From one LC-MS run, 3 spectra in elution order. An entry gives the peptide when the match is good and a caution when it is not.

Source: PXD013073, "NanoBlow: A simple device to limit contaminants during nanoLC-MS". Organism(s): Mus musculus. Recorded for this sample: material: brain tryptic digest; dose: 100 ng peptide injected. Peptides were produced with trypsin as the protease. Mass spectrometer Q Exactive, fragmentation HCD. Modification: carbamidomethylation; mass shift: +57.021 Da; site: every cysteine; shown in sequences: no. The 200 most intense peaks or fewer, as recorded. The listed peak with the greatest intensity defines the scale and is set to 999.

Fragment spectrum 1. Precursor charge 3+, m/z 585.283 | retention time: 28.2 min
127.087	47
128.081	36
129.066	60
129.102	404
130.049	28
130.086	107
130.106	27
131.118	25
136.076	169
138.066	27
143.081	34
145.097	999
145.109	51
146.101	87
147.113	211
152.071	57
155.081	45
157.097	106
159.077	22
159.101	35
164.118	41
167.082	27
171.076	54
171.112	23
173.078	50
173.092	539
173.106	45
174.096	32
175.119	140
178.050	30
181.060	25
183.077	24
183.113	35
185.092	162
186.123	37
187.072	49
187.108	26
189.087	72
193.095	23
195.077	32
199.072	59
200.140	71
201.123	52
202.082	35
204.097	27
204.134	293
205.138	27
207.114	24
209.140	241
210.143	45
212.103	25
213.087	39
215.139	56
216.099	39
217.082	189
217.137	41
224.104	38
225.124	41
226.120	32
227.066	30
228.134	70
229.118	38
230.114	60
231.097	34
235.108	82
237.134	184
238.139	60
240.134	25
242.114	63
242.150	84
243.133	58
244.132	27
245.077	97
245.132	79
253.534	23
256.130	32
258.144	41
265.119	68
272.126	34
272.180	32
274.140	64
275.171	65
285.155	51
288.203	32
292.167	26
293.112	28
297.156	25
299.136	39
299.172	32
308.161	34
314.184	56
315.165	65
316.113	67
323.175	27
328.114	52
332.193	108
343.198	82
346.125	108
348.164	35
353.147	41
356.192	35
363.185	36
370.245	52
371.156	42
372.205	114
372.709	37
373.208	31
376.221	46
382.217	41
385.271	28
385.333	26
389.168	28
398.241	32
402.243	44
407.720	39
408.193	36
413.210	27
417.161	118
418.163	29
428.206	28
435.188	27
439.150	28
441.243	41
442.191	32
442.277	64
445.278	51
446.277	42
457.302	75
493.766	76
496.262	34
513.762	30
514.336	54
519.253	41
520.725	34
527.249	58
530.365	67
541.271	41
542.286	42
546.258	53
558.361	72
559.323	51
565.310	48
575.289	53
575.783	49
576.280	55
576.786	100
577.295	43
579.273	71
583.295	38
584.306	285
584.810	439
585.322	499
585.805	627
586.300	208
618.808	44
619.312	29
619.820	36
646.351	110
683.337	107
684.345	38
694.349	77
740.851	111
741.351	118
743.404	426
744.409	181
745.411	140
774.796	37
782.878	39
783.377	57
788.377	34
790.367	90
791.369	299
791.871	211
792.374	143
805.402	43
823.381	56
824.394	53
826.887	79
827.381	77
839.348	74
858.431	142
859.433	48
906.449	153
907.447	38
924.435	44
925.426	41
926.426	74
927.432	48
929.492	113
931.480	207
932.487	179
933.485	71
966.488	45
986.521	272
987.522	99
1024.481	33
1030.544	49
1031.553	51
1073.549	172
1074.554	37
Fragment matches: no ion series assigned
Putative IDs: none found
Measured neutral mass: 1752.827 Da

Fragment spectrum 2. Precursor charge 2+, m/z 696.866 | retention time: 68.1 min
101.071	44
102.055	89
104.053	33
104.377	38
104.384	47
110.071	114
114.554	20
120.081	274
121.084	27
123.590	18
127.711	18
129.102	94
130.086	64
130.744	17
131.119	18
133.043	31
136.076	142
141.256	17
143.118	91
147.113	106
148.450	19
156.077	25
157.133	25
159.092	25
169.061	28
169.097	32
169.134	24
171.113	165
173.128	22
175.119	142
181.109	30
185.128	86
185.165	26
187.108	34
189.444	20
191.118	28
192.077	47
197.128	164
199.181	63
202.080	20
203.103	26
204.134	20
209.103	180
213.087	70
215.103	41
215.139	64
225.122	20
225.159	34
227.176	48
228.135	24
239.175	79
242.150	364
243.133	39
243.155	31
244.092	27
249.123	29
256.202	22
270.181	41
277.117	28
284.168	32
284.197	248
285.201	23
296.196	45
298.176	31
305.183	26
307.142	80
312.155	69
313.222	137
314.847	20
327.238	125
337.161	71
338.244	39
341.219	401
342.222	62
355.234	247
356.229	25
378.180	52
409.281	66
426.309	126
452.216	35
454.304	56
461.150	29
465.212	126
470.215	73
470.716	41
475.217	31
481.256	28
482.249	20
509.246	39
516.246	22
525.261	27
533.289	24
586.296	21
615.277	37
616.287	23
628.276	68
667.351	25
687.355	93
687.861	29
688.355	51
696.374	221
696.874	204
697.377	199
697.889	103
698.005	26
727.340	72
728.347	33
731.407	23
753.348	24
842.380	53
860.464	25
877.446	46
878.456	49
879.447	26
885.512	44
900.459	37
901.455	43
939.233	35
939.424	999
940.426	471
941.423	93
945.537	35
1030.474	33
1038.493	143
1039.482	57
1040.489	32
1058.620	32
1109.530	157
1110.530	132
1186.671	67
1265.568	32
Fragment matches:
129.102 y1-H2O
130.086 y1-NH3
133.043 C(cam) immonium
136.076 Y immonium
143.118 a2
147.113 y1
171.113 b2
242.150 int(GIA)
243.155 int(GIA) iso1
256.202 a3
284.197 b3
285.201 b3 iso1
307.142 y2
312.155 int(VPD)
327.238 a4
341.219 int(GIAV)
342.222 int(GIAV) iso1
355.234 b4
378.180 y3
426.309 a5
454.304 b5
465.212 y4
470.215 y8++
470.716 y8++ iso1
475.217 int(PDVY)
628.276 y5
727.340 y6
728.347 y6 iso1
842.380 y7
939.424 y8
940.426 y8 iso1
941.423 y8 iso2
1038.493 y9
1109.530 y10
1110.530 y10 iso1
Putative IDs:
  IGIAVPDVYSACK (very high)
Elemental formula: C62H101N15O19S
Share of listed intensity explained: 52%
Bonds covered: 11 of 12
Protein: Lactoylglutathione lyase (Glo1, Q9CPU0)
Location: 128-140
Measured neutral mass: 1391.717 Da

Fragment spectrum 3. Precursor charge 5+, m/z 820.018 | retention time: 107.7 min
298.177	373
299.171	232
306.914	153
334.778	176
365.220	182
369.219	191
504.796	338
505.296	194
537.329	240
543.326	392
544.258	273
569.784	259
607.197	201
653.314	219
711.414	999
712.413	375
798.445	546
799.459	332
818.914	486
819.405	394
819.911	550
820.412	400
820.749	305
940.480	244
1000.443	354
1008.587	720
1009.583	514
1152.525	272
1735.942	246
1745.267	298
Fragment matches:
298.177 int(PLS)
299.171 y6-NH3++
365.220 int(PPGL)
504.796 y10++
505.296 y10++ iso1
543.326 y5
711.414 y7
712.413 y7 iso1
798.445 y8
940.480 b9
1008.587 y10
1009.583 y10 iso1
Putative IDs:
  FPPGLEVAEQSSGELGPGNEPAAHSLWDLTPLSPAPLASR with an M+1 precursor (low)
  FPPGLEVAEQSSGELGPGN(+0.98)EPAAHSLWDLTPLSPAPLASR (very low)
Measured neutral mass: 4095.054 Da (M+1 peak)